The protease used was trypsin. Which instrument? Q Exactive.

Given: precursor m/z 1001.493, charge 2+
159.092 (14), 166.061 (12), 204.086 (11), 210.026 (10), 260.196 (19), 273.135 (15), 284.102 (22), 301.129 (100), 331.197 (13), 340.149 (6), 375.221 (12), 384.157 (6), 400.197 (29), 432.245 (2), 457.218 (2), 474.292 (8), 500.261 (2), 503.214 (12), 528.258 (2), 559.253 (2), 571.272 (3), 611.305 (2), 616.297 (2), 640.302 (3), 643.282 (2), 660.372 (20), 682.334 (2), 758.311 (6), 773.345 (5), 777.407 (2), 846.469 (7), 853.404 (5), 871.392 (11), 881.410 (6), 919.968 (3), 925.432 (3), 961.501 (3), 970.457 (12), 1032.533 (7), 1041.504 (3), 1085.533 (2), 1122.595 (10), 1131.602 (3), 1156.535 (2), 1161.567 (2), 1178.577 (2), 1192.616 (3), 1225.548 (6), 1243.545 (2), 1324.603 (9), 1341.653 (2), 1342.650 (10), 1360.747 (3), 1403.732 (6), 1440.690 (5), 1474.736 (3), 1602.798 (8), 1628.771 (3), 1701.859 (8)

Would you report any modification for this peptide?
No, none to report.

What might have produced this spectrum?
YHVGADDLVADSVWVDIK
Probability correct: 90%

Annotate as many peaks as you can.
159.092,imm. W
260.196,y2+
273.135,a2+
301.129,b2+
375.221,y3+
400.197,b3+
457.218,b4+
474.292,y4+
500.261,a5+
528.258,b5+
643.282,b6+
660.372,y5+
758.311,b7+
846.469,y7+
871.392,b8+
919.968,y17++
961.501,y8+
970.457,b9+
1032.533,y9+
1041.504,b10+
1131.602,y10+
1156.535,b11+
1225.548,b12-H2O+
1243.545,b12+
1324.603,b13-H2O+
1474.736,y13+
1602.798,y15+
1701.859,y16+

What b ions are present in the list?
b2, b3, b4, b5, b6, b7, b8, b9, b10, b11 and b12.

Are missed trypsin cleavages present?
Count: 0.

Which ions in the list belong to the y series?
y2, y3, y4, y5, y7, y8, y9, y10, y13, y15, y16 and y17.